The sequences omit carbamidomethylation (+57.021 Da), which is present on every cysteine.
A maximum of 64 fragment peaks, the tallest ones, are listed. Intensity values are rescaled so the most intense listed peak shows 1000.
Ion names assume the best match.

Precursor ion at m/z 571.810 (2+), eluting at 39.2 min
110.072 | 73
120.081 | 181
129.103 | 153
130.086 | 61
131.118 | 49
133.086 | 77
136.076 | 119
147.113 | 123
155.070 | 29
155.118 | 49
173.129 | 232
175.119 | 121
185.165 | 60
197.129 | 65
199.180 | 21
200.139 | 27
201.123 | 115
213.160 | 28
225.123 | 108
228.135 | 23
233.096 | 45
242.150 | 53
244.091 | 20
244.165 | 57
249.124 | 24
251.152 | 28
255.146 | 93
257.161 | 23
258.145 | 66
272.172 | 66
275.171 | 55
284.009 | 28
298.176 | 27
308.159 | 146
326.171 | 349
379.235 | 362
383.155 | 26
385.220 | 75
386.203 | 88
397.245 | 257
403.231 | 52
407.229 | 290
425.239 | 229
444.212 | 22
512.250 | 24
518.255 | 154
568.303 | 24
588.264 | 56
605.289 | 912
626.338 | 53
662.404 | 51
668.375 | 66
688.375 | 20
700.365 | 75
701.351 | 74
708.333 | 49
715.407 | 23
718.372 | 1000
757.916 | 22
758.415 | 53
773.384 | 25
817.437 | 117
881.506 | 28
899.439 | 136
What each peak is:
y1-H2O 129.103
y1-NH3 130.086
y1 147.113
internal TV-CO 173.129
internal VL-CO 185.165
a2 197.129
internal TV 201.123
internal VL 213.160
b2 225.123
internal DQ 244.091
y2-H2O 257.161
y2-NH3 258.145
y2 275.171
a3 298.176
b3-H2O 308.159
b3 326.171
y3-H2O 385.220
y3-NH3 386.203
a4 397.245
y3 403.231
b4-H2O 407.229
b4 425.239
internal LSDQ 444.212
y4 518.255
y5-NH3 588.264
y5 605.289
y6-H2O 700.365
y6-NH3 701.351
y6 718.372
y7 817.437
Candidates:
* (-17.03)-QLTVLSDQQK - 90%
Chemical formula: C49H83N13O18
Theoretical neutral mass: 1141.5979 Da
Explained intensity: 70%
Protein: Exportin-T (XPOT, O43592)
Species: Homo sapiens
Observed mass: 1141.605 Da

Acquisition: Species sampled: Homo sapiens. The sample was digested using trypsin. Precursor fragmentation: HCD.